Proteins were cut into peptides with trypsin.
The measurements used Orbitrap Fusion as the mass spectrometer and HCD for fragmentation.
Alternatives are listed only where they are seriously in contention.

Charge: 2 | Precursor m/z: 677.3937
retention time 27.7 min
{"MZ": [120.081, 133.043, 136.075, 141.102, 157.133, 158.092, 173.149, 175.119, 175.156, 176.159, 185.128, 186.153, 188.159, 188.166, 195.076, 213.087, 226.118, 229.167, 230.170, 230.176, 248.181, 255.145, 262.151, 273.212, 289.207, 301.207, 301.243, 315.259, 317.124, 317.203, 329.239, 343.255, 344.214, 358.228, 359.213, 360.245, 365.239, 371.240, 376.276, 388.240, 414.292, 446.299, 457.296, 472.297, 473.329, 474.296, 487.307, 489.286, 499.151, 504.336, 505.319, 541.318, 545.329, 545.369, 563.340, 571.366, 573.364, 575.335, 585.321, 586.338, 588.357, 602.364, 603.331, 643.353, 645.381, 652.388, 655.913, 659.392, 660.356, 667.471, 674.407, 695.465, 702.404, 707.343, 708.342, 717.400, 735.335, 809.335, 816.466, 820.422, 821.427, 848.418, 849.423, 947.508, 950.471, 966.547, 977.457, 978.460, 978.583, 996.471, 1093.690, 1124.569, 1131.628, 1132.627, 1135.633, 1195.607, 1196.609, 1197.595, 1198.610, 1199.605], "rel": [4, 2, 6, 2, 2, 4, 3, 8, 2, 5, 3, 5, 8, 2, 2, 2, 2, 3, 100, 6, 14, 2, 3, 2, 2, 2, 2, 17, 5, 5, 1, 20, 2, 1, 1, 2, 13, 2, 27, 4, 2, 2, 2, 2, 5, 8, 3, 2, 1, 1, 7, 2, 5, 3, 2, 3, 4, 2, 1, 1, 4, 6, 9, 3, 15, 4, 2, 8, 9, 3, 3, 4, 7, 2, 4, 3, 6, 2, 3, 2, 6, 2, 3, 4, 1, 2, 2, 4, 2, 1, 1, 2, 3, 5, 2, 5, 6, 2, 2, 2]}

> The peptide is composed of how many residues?
Length: 8 residues.

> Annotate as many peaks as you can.
y(1) (376.276), y(2) (505.319), y(3) (652.388), y(6) (966.547), b(1) (317.203), b(2) (388.240), b(3) (489.286), b(4) (603.331), b(5) (702.404), y(2)-H2O (487.307), b(4)-H2O (585.321), a(1) (289.207), a(2) (360.245), a(4) (575.335), a(5) (674.407), imm(F) (120.081), tag ion (230.170)

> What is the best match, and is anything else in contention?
{"(tmt)-SATNVFEK(tmt)": "99%"}

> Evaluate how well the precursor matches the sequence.
The calculated m/z comes out at 677.3926, for an error of +1.7 ppm.

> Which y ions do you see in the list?
y1, y2, y3 and y6.

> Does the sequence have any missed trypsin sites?
No, none.

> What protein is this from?
Cholinephosphotransferase 1 (Chpt1, Q66H21), residues 285 to 292.